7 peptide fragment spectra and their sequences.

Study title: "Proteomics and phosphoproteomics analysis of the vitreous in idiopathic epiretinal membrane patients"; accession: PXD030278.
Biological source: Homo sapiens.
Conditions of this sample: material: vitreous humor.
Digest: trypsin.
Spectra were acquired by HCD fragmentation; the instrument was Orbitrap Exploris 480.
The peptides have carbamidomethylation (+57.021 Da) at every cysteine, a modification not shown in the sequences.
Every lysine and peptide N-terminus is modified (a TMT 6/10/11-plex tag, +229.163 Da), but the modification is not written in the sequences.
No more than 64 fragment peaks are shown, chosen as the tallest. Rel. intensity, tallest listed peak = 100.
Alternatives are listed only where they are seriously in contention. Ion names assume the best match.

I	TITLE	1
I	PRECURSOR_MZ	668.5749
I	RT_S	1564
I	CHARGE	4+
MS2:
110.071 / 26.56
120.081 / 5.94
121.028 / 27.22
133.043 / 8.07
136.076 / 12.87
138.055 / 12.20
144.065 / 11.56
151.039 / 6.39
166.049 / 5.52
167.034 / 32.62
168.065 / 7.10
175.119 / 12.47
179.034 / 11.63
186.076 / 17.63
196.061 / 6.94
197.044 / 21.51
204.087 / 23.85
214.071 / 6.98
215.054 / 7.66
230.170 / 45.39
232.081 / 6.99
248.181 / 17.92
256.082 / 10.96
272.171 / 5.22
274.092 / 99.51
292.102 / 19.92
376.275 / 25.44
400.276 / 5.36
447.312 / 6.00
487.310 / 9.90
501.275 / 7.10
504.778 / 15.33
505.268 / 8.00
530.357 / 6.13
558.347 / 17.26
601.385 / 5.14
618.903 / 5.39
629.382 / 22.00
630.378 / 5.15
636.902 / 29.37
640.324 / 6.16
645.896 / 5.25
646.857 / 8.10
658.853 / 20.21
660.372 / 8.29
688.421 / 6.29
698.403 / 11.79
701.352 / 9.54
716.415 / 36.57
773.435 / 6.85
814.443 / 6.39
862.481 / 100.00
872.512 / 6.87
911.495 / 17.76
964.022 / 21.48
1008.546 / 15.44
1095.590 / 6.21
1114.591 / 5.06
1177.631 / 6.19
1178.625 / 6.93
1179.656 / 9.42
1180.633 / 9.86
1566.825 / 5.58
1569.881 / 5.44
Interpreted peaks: y1 = 175.12 | y2 = 272.17 | y5 = 501.28 | y7 = 701.35 | y8 = 814.44 | y9 = 911.50 | y10 = 1008.55 | y10^2 = 504.78 | y11 = 1095.59 | b2 = 400.28 | b3 = 487.31 | b4 = 558.35 | b5 = 629.38 | b6 = 716.42 | b6-H2O = 698.40 | a5 = 601.39 | a6 = 688.42 | oxonium HexNAc fragment = 138.06 | oxonium HexNAc fragment = 144.07 | oxonium HexNAc-2H2O = 168.07 | oxonium HexNAc-H2O = 186.08 | oxonium HexNAc = 204.09 | oxonium NeuAc-H2O = 274.09 | oxonium NeuAc = 292.10 | Y0^2 = 862.48 | Y1^2 = 964.02 | intact tag = 230.17
Sequence: GLSAASPPLAETGAPR with O-linked sugar of composition HexNAc1Hex1NeuAc2 (+947.323 Da); the site is not settled - 0.90

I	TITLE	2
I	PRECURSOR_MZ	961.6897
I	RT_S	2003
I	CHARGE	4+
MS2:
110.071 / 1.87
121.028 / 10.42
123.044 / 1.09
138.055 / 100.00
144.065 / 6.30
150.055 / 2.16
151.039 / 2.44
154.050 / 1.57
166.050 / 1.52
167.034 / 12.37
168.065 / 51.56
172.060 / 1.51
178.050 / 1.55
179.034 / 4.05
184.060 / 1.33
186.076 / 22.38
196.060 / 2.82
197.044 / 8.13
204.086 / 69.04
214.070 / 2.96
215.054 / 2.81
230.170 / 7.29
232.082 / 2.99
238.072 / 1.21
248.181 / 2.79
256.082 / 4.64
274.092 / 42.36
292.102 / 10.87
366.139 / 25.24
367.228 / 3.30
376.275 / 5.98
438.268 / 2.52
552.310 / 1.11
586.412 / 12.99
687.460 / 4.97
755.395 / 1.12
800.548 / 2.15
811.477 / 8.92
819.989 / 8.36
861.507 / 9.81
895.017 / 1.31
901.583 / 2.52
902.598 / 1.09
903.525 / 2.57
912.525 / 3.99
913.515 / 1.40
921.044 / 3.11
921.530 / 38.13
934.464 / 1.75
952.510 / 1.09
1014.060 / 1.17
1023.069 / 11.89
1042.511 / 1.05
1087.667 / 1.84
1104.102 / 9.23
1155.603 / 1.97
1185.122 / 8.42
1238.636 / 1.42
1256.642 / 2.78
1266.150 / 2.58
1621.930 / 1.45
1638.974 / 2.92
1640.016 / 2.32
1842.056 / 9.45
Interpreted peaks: y1 = 376.28 | y3 = 586.41 | y4 = 687.46 | y5 = 800.55 | y6 = 901.58 | y7 = 1087.67 | b1 = 367.23 | b2 = 438.27 | b3 = 552.31 | b6 = 952.51 | oxonium HexNAc fragment = 138.06 | oxonium HexNAc fragment = 144.07 | oxonium HexNAc-2H2O = 168.07 | oxonium HexNAc-H2O = 186.08 | oxonium HexNAc = 204.09 | oxonium NeuAc-H2O = 274.09 | oxonium NeuAc = 292.10 | oxonium HexHexNAc = 366.14 | Y0^2 = 819.99 | Y1^2 = 921.53 | Y2^2 = 1023.07 | Y3^2 = 1104.10 | Y4^2 = 1185.12 | Y5^2 = 1266.15 | Y0 = 1638.97 | Y1 = 1842.06 | H immonium = 110.07 | intact tag = 230.17
Sequence: HAN(HexNAc4Hex5NeuAc2)WTLTPLK - 0.90

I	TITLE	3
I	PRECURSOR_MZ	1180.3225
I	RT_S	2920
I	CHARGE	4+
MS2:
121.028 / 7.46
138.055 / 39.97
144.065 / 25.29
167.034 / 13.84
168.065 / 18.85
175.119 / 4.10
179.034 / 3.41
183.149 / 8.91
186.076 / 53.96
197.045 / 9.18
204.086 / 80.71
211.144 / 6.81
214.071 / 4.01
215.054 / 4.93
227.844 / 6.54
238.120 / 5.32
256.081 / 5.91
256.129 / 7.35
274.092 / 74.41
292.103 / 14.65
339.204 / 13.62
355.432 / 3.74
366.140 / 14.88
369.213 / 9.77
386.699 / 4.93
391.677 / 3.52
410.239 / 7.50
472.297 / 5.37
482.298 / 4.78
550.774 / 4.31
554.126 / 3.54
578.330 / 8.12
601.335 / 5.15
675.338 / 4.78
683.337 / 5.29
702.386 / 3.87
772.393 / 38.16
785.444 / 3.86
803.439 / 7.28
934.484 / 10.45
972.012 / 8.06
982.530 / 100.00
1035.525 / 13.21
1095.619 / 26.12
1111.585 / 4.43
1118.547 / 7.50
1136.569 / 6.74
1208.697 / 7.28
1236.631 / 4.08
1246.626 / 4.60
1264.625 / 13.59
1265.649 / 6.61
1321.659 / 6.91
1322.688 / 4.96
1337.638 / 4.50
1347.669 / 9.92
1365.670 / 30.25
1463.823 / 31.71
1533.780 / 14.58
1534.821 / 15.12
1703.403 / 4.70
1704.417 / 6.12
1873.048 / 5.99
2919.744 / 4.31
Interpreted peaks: y1 = 175.12 | y6 = 675.34 | y7 = 772.39 | y7^2 = 386.70 | y9 = 982.53 | y10 = 1095.62 | y11 = 1208.70 | y14 = 1463.82 | y18 = 1873.05 | b2 = 472.30 | b3 = 601.34 | b4 = 702.39 | b5 = 803.44 | b6 = 934.48 | b7 = 1035.53 | b8 = 1136.57 | b9 = 1264.63 | b10 = 1365.67 | b12 = 1533.78 | b8-H2O = 1118.55 | b9-H2O = 1246.63 | b10-H2O = 1347.67 | a9 = 1236.63 | oxonium HexNAc fragment = 138.06 | oxonium HexNAc fragment = 144.07 | oxonium HexNAc-2H2O = 168.07 | oxonium HexNAc-H2O = 186.08 | oxonium HexNAc = 204.09 | oxonium NeuAc-H2O = 274.09 | oxonium NeuAc = 292.10 | oxonium HexHexNAc = 366.14 | Y0^2 = 1703.40 | int. PI-CO = 183.15 | int. PI = 211.14 | int. APS-H2O = 238.12 | int. APS = 256.13 | int. PIQ = 339.20 | int. PSAI = 369.21 | int. APIQ = 410.24 | int. PSAIL = 482.30 | int. PAPIQA = 578.33
Sequence: IEETTMTTQTPAPIQAPSAILPLPGQSVER plus O-linked sugar of composition HexNAc2Hex2NeuAc2 (+1312.455 Da), site not determined - 0.90

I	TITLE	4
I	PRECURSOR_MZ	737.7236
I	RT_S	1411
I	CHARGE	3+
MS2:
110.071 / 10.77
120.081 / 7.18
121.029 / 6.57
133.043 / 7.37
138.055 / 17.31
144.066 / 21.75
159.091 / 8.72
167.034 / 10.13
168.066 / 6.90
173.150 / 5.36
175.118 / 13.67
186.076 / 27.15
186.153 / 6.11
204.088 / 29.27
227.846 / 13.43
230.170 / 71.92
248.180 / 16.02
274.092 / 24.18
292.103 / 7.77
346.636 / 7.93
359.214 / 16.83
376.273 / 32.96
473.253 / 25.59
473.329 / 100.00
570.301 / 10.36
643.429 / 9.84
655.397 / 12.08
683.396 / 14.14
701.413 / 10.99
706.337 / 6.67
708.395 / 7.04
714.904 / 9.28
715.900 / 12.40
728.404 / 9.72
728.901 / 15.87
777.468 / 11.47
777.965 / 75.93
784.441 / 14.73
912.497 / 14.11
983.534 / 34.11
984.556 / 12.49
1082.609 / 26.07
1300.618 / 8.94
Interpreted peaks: y1 = 376.27 | y2 = 473.33 | y4 = 643.43 | b1 = 359.21 | b2 = 473.25 | b3 = 570.30 | b4 = 683.40 | b5 = 784.44 | b6 = 912.50 | b7 = 983.53 | b8 = 1082.61 | a4 = 655.40 | oxonium HexNAc fragment = 138.06 | oxonium HexNAc fragment = 144.07 | oxonium HexNAc-2H2O = 168.07 | oxonium HexNAc-H2O = 186.08 | oxonium HexNAc = 204.09 | oxonium NeuAc-H2O = 274.09 | oxonium NeuAc = 292.10 | Y0^2 = 777.97 | intact tag = 230.17
Sequence: ENPLT(O-HexNAc1Hex1NeuAc1)QAVPK - 0.90

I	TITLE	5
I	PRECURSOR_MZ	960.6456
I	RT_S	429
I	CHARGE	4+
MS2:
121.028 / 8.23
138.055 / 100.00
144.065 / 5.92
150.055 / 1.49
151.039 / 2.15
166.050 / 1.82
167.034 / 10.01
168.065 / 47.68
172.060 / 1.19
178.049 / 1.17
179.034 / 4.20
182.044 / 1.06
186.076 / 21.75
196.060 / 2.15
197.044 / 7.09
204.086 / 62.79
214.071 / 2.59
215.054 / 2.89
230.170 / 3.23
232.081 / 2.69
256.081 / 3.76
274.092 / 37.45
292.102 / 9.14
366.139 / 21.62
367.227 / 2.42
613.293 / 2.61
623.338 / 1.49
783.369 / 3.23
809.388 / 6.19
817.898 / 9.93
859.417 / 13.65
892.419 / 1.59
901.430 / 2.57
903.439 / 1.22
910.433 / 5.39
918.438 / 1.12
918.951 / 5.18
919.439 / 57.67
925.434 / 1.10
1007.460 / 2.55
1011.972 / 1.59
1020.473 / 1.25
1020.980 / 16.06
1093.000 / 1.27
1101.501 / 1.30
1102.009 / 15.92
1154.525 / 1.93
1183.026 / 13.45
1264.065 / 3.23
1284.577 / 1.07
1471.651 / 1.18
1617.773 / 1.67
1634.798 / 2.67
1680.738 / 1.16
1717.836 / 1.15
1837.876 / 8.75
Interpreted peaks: y3 = 623.34 | y4 = 783.37 | y6 = 1007.46 | y7 = 1154.53 | b1 = 367.23 | oxonium HexNAc fragment = 138.06 | oxonium HexNAc fragment = 144.07 | oxonium HexNAc-2H2O = 168.07 | oxonium HexNAc-H2O = 186.08 | oxonium HexNAc = 204.09 | oxonium NeuAc-H2O = 274.09 | oxonium NeuAc = 292.10 | oxonium HexHexNAc = 366.14 | Y1^3 = 613.29 | Y0^2 = 817.90 | Y1^2 = 919.44 | Y2^2 = 1020.98 | Y3^2 = 1102.01 | Y4^2 = 1183.03 | Y5^2 = 1264.07 | Y0 = 1634.80 | Y1 = 1837.88 | intact tag = 230.17
Sequence: HN(HexNAc4Hex5NeuAc2)FSHCCSK - 0.90

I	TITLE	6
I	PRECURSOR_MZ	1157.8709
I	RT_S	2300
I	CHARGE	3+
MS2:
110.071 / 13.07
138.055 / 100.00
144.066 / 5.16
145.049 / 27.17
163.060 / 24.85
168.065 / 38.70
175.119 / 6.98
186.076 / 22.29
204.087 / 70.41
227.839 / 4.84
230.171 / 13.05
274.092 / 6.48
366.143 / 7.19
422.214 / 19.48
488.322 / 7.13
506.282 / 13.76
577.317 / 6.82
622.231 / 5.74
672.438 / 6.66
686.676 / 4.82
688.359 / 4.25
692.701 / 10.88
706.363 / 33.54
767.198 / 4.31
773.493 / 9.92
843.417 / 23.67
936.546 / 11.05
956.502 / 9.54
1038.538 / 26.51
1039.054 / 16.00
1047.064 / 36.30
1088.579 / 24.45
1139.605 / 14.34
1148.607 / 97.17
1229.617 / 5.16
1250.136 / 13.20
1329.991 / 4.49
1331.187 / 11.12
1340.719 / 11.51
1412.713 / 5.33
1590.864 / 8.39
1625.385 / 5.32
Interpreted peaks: y1 = 175.12 | y4 = 488.32 | y6 = 672.44 | y7 = 773.49 | y8 = 936.55 | b2 = 506.28 | b3 = 577.32 | b4 = 706.36 | b5 = 843.42 | b5^2 = 422.21 | b6 = 956.50 | b4-H2O = 688.36 | oxonium HexNAc fragment = 138.06 | oxonium HexNAc fragment = 144.07 | oxonium HexNAc-2H2O = 168.07 | oxonium HexNAc-H2O = 186.08 | oxonium HexNAc = 204.09 | oxonium HexHexNAc = 366.14 | Y0^2 = 1047.06 | Y1^2 = 1148.61 | Y2^2 = 1250.14 | Y3^2 = 1331.19 | H immonium = 110.07 | intact tag = 230.17
Sequence: FEAEHISN(HexNAc2Hex6)YTALLLSR - 0.90

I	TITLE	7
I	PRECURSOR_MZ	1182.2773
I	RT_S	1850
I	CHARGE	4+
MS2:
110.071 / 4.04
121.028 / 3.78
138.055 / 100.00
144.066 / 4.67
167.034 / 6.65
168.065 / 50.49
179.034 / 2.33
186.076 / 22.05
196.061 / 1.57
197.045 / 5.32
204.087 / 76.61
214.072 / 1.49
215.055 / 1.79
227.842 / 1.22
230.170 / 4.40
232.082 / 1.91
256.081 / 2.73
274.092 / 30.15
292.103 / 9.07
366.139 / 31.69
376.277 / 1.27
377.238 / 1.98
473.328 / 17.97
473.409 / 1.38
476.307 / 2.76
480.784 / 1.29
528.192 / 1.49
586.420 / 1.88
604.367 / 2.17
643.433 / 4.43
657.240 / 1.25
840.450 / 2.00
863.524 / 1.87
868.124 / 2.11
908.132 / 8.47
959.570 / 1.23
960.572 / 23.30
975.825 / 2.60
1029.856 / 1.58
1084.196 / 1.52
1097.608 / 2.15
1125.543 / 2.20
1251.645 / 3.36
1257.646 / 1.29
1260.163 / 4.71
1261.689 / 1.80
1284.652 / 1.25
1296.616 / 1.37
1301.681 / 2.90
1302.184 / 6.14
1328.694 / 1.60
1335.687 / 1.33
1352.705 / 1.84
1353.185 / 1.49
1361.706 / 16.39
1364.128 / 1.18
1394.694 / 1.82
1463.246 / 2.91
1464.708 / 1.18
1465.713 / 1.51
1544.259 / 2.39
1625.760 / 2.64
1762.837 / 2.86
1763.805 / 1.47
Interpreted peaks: y1 = 376.28 | y2 = 473.33 | y3 = 586.42 | y4 = 643.43 | y6 = 863.52 | y7 = 960.57 | y7^2 = 480.78 | y9 = 1257.65 | y10 = 1328.69 | b1 = 377.24 | b2 = 476.31 | b3 = 604.37 | oxonium HexNAc fragment = 138.06 | oxonium HexNAc fragment = 144.07 | oxonium HexNAc-2H2O = 168.07 | oxonium HexNAc-H2O = 186.08 | oxonium HexNAc = 204.09 | oxonium NeuAc-H2O = 274.09 | oxonium NeuAc = 292.10 | oxonium HexHexNAc = 366.14 | oxonium Hex2HexNAc = 528.19 | oxonium HexHexNAcNeuAc = 657.24 | Y0^3 = 840.45 | Y1^3 = 908.13 | Y2^3 = 975.83 | Y3^3 = 1029.86 | Y0^2 = 1260.16 | Y1^2 = 1361.71 | Y2^2 = 1463.25 | Y3^2 = 1544.26 | H immonium = 110.07 | intact tag = 230.17
Sequence: FVQGN(HexNAc4Hex5NeuAc2)STEVACHPGYGLPK selected as M+2 - 0.90